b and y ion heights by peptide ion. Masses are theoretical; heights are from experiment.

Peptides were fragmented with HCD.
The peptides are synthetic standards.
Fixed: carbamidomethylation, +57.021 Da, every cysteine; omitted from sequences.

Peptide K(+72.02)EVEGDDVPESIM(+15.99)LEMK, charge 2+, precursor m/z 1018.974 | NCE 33
1608.713|9.1 [y14]
1479.671|9.0 [y13]
1307.622|11.7 [y11]
1093.527|73.4 [y9]
867.431|19.8 [y7]
845.352|7.8 [b7]
667.315|18.8 [y5]
558.277|10.2 [b4]
520.280|15.6 [y4]
429.234|89.5 [b3]
330.166|100.0 [b2]
278.153|15.6 [y2]
147.113|13.3 [y1]

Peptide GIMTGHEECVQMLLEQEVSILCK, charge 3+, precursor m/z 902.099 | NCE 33
1486.649|33.6 [b13]
1373.565|34.4 [b12]
1279.592|21.5 [b22²⁺]
1242.524|74.1 [b11]
1218.640|31.9 [y10]
1123.037|25.0 [y18²⁺]
1114.466|36.5 [b10]
1105.556|53.2 [y9]
1042.976|80.0 [b18²⁺]
1015.397|52.5 [b9]
993.442|100.0 [b17²⁺]
976.513|28.4 [y8]
928.921|38.0 [b16²⁺]
848.455|25.1 [y7]
719.412|29.8 [y6]
687.286|23.2 [b12²⁺]
621.766|54.6 [b11²⁺]
620.344|54.3 [y5]
557.736|31.7 [b10²⁺]
533.312|18.1 [y4]
420.228|64.6 [y3]
307.143|85.0 [y2]
171.113|64.5 [b2]
147.113|81.9 [y1]

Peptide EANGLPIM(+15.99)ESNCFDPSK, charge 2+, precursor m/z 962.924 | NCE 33
372.151|39.6 [b4]
331.198|100.0 [y3]
201.087|9.1 [b2]
147.113|31.1 [y1]

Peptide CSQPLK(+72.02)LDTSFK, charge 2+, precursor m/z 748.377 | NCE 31
1335.715|2.4 [y11]
1120.625|100.0 [y9]
1023.572|13.5 [y8]
910.488|23.1 [y7]
710.372|31.3 [y6]
597.288|17.8 [y5]
586.265|3.7 [b5]
560.816|17.1 [y9²⁺]
512.290|13.2 [y8²⁺]
482.261|20.4 [y4]
455.748|3.7 [y7²⁺]
294.181|16.2 [y2]
147.113|77.1 [y1]